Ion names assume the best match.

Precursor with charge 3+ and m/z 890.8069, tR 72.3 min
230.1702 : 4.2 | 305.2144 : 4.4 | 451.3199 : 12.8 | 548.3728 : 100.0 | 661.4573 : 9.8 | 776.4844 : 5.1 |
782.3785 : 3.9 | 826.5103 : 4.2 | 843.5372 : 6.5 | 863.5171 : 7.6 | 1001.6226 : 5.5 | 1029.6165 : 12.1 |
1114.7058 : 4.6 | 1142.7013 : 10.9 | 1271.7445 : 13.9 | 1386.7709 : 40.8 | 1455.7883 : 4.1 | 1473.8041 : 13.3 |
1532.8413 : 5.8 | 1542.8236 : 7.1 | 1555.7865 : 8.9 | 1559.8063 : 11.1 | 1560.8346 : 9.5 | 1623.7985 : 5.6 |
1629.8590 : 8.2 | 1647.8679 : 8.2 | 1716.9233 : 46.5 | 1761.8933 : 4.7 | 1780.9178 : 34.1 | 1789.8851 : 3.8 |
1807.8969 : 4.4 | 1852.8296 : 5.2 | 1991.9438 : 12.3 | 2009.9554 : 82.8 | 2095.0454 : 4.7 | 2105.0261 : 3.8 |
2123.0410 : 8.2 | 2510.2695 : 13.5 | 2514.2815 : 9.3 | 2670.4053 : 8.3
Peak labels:
  451.3199 y1
  548.3728 y2
  661.4573 y3
  776.4844 y4
  863.5171 y5
  843.5372 b5
  1029.6165 b6
  1142.7013 b7
  1271.7445 b8
  1386.7709 b9
  1473.8041 b10
  1560.8346 b11
  1647.8679 b12
  1807.8969 b13
  2009.9554 b15
  2123.0410 b16
  1623.7985 y12-H2O
  2095.0454 y16-H2O
  826.5103 b5-NH3
  1455.7883 b10-H2O
  1542.8236 b11-H2O
  1629.8590 b12-H2O
  1789.8851 b13-H2O
  1991.9438 b15-H2O
  2105.0261 b16-H2O
  1001.6226 a6
  1114.7058 a7
  1532.8413 a11
  2670.4053 parent
  305.2144 tag ion
Candidates: {"(tmtpro)-RPTLAWLEDSSSC(cam)SDIPK(tmtpro)": 0.99}
Theoretical neutral mass: 2669.3980 Da
Matched intensity: 75%
Bonds covered: 13 of 17
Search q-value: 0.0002
Protein: Dual E2 ubiquitin-conjugating enzyme/E3 ubiquitin-protein ligase BIRC6 (Birc6, A0A0G2JZ53)
Residues: 511-528
Protein's organism: Rattus norvegicus
Order not fixed by the main ion series: R1-A5

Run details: Sampled organism(s): Rattus norvegicus. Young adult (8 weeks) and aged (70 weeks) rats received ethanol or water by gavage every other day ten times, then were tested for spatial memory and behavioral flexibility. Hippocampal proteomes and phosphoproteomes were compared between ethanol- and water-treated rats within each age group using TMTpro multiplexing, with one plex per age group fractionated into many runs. Digestion was done with trypsin. The mass spectrometer was Q Exactive HF.